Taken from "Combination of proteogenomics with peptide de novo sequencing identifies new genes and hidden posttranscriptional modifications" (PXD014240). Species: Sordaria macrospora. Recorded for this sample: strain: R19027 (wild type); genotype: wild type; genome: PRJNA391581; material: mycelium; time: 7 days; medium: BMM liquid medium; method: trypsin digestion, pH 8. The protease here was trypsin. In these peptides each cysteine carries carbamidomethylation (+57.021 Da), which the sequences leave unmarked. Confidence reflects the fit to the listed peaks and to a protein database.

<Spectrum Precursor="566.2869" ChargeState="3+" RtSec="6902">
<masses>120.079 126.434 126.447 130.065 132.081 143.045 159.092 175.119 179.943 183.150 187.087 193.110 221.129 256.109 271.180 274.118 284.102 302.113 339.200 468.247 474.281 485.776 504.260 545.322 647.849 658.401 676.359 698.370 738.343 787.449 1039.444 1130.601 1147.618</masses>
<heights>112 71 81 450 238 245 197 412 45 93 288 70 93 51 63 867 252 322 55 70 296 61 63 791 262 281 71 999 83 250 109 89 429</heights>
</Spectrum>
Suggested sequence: DWTFPLQEIAWLR, carrying a sodium ion in place of a proton (+21.982 Da) at an undetermined site
Match confidence: strong, 90%
From protein: Amidohydrolase-related domain-containing protein (SMACR_03114, A0A8S9A0P8)
Residues: 72-84
Assigned peaks: 120.08 = F immonium, 159.09 = W immonium, 175.12 = y1, 274.12 = a2, 284.10 = b2-H2O, 302.11 = b2, 339.20 = internal PLQ, 474.28 = y3, 545.32 = y4, 647.85 = y10^2+, 658.40 = y5, 698.37 = y11^2+, 1039.44 = b8, 1130.60 = y9-NH3, 1147.62 = y9